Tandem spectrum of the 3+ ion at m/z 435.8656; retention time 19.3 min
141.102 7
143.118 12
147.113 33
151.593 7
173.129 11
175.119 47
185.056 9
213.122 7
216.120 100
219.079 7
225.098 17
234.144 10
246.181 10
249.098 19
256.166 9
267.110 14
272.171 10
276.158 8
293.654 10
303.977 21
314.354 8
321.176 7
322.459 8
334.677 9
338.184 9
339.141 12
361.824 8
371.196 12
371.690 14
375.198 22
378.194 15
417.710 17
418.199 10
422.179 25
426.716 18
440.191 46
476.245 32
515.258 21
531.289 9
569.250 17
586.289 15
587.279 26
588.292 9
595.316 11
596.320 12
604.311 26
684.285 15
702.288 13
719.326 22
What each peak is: y1+ (175.119), b4+ (440.191), y4+ (476.245), y5+ (604.311), y5-NH3+ (587.279), b4-H2O+ (422.179), y3+ (375.198), y6+ (719.326), b2+ (225.098), b5-H2O+ (569.250), y5-H2O+ (586.289), b6-H2O+ (684.285), b6+ (702.288), b3+ (339.141), y5-H2O++ (293.654)
Possible identities:
  HSNTFDQTAER | 0.99
Elemental formula: C53H80N18O21; Intensity explained: 41%; Bond coverage: 8 of 10; Protein: TSC22 domain family member 2 (TSC22D2, E1BCC2); Location: 204-214; Species: Bos taurus; Residues whose order the peaks leave open: H1-S2, A9-E10

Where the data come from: The sample was sourced from Bos taurus. The proteins had been digested by trypsin. Setup: Q Exactive, HCD.